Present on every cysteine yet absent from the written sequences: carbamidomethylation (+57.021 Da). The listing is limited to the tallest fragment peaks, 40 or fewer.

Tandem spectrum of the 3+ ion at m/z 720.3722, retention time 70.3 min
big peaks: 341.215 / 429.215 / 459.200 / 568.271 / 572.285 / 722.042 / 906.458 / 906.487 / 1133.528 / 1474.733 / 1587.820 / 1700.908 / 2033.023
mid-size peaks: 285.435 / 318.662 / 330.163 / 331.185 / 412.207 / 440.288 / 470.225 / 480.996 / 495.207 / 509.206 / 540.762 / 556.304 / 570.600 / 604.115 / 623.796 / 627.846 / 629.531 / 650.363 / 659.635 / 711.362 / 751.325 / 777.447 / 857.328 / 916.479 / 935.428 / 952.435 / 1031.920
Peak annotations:
1133.53 y9
1474.73 y12 +NVK
1587.82 y13 +I
1700.91 y14 +I
330.16 b3 +TDL
459.20 b4 +E
572.29 b5 +I
906.46 y15-H2O^2
341.22 int(IIN)
440.29 int(IINV)
Potential peptides:
1) TDLEIINVKPQEECVFPK 90%
Mods: only the fixed ones | Formula: C96H155N23O31S | Theoretical neutral mass: 2158.0980 Da | Share of listed intensity explained: 44% | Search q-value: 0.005 | From protein: Integrin alpha-E-like (LOC109053128, A0A9Q9Y0M1) | Precursor neutral mass: 2158.095 Da

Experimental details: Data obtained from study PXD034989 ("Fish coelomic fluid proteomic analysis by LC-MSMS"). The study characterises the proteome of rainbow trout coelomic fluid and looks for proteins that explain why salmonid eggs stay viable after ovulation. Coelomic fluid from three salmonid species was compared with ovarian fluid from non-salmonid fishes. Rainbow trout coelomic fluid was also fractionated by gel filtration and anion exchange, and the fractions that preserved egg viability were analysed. Digestion protease: trypsin. MS/MS acquired on timsTOF Pro.